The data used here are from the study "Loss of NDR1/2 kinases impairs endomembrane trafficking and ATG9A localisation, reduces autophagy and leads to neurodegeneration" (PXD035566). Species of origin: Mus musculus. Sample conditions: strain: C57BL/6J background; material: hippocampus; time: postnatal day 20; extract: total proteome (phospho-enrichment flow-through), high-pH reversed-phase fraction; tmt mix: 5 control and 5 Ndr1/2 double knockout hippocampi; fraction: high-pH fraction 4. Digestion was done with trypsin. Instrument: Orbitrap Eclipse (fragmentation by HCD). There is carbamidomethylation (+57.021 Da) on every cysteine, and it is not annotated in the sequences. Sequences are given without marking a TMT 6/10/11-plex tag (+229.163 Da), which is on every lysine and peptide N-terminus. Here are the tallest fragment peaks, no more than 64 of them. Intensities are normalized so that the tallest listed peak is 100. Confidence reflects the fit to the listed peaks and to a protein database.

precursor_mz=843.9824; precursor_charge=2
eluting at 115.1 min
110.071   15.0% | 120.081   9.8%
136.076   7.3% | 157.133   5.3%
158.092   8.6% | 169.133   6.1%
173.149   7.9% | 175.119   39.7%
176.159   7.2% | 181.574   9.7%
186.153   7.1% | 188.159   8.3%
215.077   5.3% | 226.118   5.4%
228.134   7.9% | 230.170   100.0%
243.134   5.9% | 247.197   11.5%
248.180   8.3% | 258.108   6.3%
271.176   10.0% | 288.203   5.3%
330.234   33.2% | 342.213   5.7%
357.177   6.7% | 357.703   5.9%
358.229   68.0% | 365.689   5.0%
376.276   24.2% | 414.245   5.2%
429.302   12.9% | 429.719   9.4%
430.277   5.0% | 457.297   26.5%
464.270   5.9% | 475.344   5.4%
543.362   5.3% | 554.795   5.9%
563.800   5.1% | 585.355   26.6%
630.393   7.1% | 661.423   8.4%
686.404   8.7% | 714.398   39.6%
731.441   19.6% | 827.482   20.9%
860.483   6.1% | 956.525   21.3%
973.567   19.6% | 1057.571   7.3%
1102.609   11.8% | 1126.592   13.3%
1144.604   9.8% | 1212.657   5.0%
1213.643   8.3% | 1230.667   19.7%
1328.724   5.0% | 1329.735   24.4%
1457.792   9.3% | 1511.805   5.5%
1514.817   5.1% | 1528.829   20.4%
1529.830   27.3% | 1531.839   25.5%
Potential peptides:
1) QVQELETSLAALR: 0.99
Mods: only the fixed ones; Elemental formula: C70[13C]4H128N19[15N]O24; Precursor error: -0.7 ppm; Bond coverage: 12 of 12; Protein match: Golgin subfamily A member 2 (Golga2, Q921M4); Observed mass: 1685.950 Da; Residues whose order the peaks leave open: none
Peaks accounted for: whole tag (230.170), b_1 (358.229), y_1 (175.119), b_4 (714.398), a_1 (330.234), b_3 (585.355), b_2 (457.297), y_12 (1329.735), b_6 (956.525), b_5 (827.482), y_11 (1230.667), y_9 (973.567), y_7 (731.441), b_8-H2O (1126.592), a_2 (429.302), y_10 (1102.609), y_2-NH3 (271.176), b_8 (1144.604), a_4 (686.404), y_1-NH3 (158.092), y_11-NH3 (1213.643), int. VQ (228.134), b_7 (1057.571), y_6 (630.393), int. VQE (357.177), int. QE (258.108), y_8 (860.483), int. EL (243.134), y_3-NH3 (342.213), y_5 (543.362), y_2 (288.203), b_10 (1328.724), y_4 (430.277), y_11-H2O (1212.657)